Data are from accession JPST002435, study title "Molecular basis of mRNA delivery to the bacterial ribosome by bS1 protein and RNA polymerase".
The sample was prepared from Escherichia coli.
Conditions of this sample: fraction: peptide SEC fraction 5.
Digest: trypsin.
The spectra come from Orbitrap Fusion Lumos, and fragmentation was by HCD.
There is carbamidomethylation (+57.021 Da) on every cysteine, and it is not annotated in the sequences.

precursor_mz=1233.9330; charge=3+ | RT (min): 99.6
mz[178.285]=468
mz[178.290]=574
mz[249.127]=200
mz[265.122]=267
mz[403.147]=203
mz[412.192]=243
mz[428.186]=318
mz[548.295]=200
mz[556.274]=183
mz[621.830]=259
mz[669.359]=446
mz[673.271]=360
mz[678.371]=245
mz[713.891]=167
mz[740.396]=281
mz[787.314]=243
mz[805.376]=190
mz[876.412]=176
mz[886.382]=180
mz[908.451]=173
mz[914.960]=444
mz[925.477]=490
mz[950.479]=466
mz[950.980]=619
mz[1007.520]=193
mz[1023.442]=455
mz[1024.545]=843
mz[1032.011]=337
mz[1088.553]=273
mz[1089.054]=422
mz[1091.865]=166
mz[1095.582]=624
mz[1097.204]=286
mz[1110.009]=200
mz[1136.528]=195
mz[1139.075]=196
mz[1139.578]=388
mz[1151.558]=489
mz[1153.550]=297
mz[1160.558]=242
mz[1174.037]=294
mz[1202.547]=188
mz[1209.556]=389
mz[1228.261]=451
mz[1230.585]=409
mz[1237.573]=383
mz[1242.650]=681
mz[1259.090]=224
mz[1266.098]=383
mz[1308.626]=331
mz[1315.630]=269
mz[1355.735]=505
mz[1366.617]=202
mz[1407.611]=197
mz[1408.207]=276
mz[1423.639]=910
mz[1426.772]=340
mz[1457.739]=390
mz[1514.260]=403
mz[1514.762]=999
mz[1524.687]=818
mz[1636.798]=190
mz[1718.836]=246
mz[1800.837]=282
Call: LGGAQEIANAVAFLASDEAAYITGETLHVNGGMYM(+15.99)V [80%] / LGGAQEIANAVAFLASDEAAYITGETLHVNGGM(+15.99)YMV [20%]
Localization is not certain.
Protein: 3-oxoacyl-[acyl-carrier-protein] reductase FabG (fabG, P0AEK2); Residues: 209-244; Observed mass: 3698.777 Da
Assignments under the best match:
mz,ion
1514.762,b30^2 M+1
1423.639,y13
1024.545,b11
1524.687,y14
1242.650,b13
1095.582,b12
1355.735,b14
925.477,b10
1023.442,y9
1228.261,precursor-NH3^3
669.359,b7
1514.260,b30^2
1237.573,y11
673.271,y6
1426.772,b15
428.186,y3
1800.837,y16
740.396,b8
265.122,y2
787.314,y7
403.147,internal ASDE
1366.617,y12
1136.528,y10
1007.520,b11-NH3
1636.798,b33^2
556.274,b6
886.382,y8
908.451,b10-NH3